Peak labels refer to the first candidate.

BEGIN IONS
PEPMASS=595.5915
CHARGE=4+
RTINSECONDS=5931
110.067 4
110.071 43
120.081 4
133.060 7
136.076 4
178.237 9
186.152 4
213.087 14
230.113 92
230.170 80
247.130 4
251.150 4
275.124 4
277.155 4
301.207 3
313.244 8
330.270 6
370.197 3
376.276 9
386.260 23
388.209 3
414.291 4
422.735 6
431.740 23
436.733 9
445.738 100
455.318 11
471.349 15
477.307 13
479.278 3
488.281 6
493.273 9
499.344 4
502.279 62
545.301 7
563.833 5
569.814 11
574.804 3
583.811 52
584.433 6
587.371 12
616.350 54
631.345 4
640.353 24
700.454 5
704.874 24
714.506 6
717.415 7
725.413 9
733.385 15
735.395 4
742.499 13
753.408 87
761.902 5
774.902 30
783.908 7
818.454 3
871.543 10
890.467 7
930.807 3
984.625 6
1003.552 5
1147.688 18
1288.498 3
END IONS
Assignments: {"133.060": "y(1)", "230.113": "y(2)", "587.371": "y(3)", "700.454": "y(4)", "301.207": "b(1)", "414.291": "b(2)", "616.350": "b(4)", "753.408": "b(5)", "890.467": "b(6)", "445.738": "b(6)++", "1003.552": "b(7)", "502.279": "b(7)++", "583.811": "b(8)++", "640.353": "b(9)++", "704.874": "b(10)++", "733.385": "b(11)++", "783.908": "b(12)++", "717.415": "b(15)+++", "213.087": "y(2)-NH3", "477.307": "y(7)-H2O++", "735.395": "b(5)-H2O", "436.733": "b(6)-H2O++", "493.273": "b(7)-H2O++", "574.804": "b(8)-H2O++", "631.345": "b(9)-H2O++", "774.902": "b(12)-H2O++", "725.413": "a(5)", "247.130": "internal HH-CO", "251.150": "internal HI", "275.124": "internal HH", "277.155": "internal IY", "388.209": "internal HHI", "455.318": "internal K(+229.16)P", "471.349": "internal LK(+229.16)", "584.433": "internal LLK(+229.16)", "110.071": "H immonium", "136.076": "Y immonium", "230.170": "intact tag"}
Best candidate: (+229.16)-ALSDHHIYLEGTLLK(+229.16)PN - firm
Modifications: a TMT 6/10/11-plex tag on the N-terminus and a TMT 6/10/11-plex tag on K15
Elemental formula: C103[13C]8H177N25[15N]2O30
Calculated monoisotopic mass: 2378.3364 Da
Explained intensity: 81%
Backbone bonds with an ion: 15 of 16
Source protein: Fructose-bisphosphate aldolase (ALDOA, A0ABI7ZTN8)
Protein's organism: Felis catus
Neutral mass: 2378.337 Da

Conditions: Derived from Felis catus. Conditions of this sample: material: kidney medulla. Protein cleavage by trypsin. Measurements were performed with Orbitrap Fusion Lumos as the instrument.